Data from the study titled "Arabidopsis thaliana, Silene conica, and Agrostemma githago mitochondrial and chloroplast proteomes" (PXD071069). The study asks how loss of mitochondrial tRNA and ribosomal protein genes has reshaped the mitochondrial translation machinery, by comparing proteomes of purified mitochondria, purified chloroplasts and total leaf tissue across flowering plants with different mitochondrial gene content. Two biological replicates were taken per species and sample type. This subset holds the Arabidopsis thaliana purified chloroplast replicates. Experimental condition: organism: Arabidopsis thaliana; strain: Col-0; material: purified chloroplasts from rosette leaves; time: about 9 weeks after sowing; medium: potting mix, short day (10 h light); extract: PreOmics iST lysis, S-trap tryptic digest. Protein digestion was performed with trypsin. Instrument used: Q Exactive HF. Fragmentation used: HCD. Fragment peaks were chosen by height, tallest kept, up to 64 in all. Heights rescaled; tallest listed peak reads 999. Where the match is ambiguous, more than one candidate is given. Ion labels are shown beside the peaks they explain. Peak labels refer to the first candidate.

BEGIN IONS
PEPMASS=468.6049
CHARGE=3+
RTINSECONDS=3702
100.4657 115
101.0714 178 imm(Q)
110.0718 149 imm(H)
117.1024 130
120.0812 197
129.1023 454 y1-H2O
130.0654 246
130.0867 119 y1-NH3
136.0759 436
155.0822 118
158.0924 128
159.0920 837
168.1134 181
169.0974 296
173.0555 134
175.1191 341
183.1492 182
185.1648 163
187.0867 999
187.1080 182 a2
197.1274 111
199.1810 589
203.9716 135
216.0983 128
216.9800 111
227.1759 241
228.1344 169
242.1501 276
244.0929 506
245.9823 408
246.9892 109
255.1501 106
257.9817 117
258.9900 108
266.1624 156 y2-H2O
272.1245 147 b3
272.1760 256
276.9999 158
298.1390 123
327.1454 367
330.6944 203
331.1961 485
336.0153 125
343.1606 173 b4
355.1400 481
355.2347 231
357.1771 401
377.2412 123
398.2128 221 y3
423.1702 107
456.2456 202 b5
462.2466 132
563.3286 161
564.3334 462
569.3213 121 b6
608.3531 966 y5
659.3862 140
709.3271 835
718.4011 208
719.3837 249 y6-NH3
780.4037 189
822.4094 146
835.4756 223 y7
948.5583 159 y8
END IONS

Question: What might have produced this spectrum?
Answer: VDGALIVQPINHK (almost certain, 99%)